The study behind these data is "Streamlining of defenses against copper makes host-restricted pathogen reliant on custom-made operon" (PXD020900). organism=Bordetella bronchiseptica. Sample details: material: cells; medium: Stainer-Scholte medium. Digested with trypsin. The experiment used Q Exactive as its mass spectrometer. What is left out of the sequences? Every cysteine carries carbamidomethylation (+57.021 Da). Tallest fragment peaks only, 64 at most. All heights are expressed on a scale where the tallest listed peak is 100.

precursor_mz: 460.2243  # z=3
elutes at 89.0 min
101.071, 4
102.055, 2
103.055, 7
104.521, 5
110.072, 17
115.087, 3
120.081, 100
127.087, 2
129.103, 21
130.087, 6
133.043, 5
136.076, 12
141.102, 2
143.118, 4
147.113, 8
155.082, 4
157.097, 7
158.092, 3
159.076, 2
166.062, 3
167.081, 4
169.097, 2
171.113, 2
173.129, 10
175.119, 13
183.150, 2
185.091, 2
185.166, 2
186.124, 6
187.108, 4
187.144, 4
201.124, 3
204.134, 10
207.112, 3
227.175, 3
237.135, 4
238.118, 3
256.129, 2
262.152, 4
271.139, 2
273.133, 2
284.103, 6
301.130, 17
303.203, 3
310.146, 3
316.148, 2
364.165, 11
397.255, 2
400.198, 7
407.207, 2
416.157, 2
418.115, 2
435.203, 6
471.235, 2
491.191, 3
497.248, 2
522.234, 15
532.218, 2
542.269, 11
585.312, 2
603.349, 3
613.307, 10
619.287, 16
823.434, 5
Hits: {"YHVAAAFPSACGK": "very strong, 99%"}
Modified residues: only the fixed ones
Formula: C62H91N17O17S
Calculated monoisotopic mass: 1377.6500 Da
Explained intensity: 73%
Protein: Phosphoenolpyruvate carboxykinase [GTP] (pckG, Q7WJQ9)
Protein positions: 267-279
Organism: Bordetella bronchiseptica
Neutral mass: 1377.651 Da
Order not shown by the fragments: Y1-H2
Annotation:
101.071, 4 [?]
102.055, 2 [?]
103.055, 7 [?]
104.521, 5 [?]
110.072, 17 [immonium H]
115.087, 3 [?]
120.081, 100 [immonium F]
127.087, 2 [?]
129.103, 21 [y1-H2O]
130.087, 6 [y1-NH3]
133.043, 5 [immonium C(cam)]
136.076, 12 [immonium Y]
141.102, 2 [?]
143.118, 4 [int(VA-CO)]
147.113, 8 [y1]
155.082, 4 [?]
157.097, 7 [int(PS-CO)]
158.092, 3 [?]
159.076, 2 [int(SA)]
166.062, 3 [?]
167.081, 4 [int(PS-H2O)]
169.097, 2 [?]
171.113, 2 [int(VA)]
173.129, 10 [?]
175.119, 13 [?]
183.150, 2 [?]
185.091, 2 [int(PS)]
185.166, 2 [?]
186.124, 6 [y2-H2O]
187.108, 4 [y2-NH3]
187.144, 4 [?]
201.124, 3 [?]
204.134, 10 [y2]
207.112, 3 [?]
227.175, 3 [?]
237.135, 4 [int(HV)]
238.118, 3 [int(PSA-H2O)]
256.129, 2 [int(PSA)]
262.152, 4 [?]
271.139, 2 [?]
273.133, 2 [a2]
284.103, 6 [?]
301.130, 17 [b2]
303.203, 3 [?]
310.146, 3 [y6++]
316.148, 2 [?]
364.165, 11 [y3]
397.255, 2 [?]
400.198, 7 [b3]
407.207, 2 [?]
416.157, 2 [int(PSAC)]
418.115, 2 [?]
435.203, 6 [y4]
471.235, 2 [b4]
491.191, 3 [?]
497.248, 2 [?]
522.234, 15 [y5]
532.218, 2 [?]
542.269, 11 [b5]
585.312, 2 [a6]
603.349, 3 [?]
613.307, 10 [b6]
619.287, 16 [y6]
823.434, 5 [?]